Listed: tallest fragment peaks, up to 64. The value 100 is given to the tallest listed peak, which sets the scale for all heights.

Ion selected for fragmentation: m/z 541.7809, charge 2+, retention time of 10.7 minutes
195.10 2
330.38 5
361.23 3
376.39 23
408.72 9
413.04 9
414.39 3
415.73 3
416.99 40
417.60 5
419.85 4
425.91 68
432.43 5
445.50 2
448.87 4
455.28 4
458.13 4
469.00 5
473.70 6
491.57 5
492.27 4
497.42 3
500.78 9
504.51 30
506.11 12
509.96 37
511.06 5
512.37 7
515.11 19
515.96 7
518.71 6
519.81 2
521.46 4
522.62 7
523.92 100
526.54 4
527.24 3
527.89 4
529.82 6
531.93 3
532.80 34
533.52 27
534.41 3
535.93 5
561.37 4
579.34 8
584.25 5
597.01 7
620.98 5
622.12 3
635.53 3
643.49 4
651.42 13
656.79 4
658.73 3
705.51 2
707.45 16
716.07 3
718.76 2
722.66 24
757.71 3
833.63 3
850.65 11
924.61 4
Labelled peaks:
* 376.39 = y1
* 504.51 = y2
* 651.42 = y3
* 722.66 = y4
* 850.65 = y5
* 425.91 = y5^2+
* 361.23 = b3
* 432.43 = b4
* 579.34 = b5
* 707.45 = b6
* 705.51 = y4-NH3
* 833.63 = y5-NH3
* 414.39 = b4-H2O
* 561.37 = b5-H2O
* 532.80 = parent-H2O^2+
Candidate sequences: {"TMQAM(+15.99)QK(+229.16)": "99%"}
Modifications: oxidation on M5 and a TMT 6/10/11-plex tag on K7
Formula: C41[13C]4H80N11[15N]O14S2
Precursor error: +0.9 ppm
Matched intensity: 37%
Bonds covered: 5 of 6
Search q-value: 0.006
Species: Mus musculus

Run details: Biological source: Mus musculus. The sample: strain: Diversity Outbred; material: heart; mixed in run: 10 mice of ages 6, 12 and 18 months, both sexes. Digestion was done with trypsin. Measured on Orbitrap Fusion (CID). The fragment scans are low resolution (about ±0.5 m/z).